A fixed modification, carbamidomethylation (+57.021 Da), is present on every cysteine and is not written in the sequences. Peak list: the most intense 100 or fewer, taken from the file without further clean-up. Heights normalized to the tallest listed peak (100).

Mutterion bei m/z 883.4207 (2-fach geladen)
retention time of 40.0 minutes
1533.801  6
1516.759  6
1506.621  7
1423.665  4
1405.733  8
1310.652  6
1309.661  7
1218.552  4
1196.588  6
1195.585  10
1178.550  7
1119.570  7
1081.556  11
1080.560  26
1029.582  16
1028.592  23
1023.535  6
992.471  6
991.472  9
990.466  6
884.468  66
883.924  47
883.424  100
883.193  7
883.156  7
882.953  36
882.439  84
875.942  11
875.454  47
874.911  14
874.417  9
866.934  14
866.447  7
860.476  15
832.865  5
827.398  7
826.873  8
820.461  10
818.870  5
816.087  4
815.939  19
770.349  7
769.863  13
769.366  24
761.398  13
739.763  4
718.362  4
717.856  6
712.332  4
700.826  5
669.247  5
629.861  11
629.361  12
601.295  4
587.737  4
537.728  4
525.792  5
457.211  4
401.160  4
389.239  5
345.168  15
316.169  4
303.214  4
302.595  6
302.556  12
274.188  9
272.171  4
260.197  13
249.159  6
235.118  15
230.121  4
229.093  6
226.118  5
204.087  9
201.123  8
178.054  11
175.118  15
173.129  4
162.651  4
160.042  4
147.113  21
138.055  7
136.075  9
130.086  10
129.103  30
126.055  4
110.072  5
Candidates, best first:
* IDNNNDGYVSREELK	0.99
PTMs: none | Monoisotopic mass: 1764.8279 Da | Share of listed intensity explained: 27% | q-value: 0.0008 | Species: Tenebrio molitor | Measured neutral mass: 1764.827 Da | Order not shown by the fragments: S10-E12
Fragment assignments: 129.103: y1-H2O, 130.086: y1-NH3, 136.075: immonium Y, 147.113: y1, 201.123: a2, 260.197: y2, 389.239: y3, 457.211: b4, 669.247: b6-NH3, 712.332: y12²⁺, 761.398: y6, 769.366: y13²⁺, 769.863: y13²⁺+i, 826.873: y14²⁺, 860.476: y7, 874.417: precursor-H2O²⁺, 874.911: precursor-NH3²⁺, 1023.535: y8, 1080.560: y9, 1081.556: y9+i, 1178.550: y10-NH3, 1195.585: y10, 1196.588: y10+i, 1309.661: y11, 1423.665: y12, 1506.621: b13

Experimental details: Species of origin: Tenebrio molitor. Conditions of this sample: material: ovary; time: 1 days post-eclosion. The enzyme used for digestion was trypsin. Instrument = Q Exactive HF; fragmentation = HCD.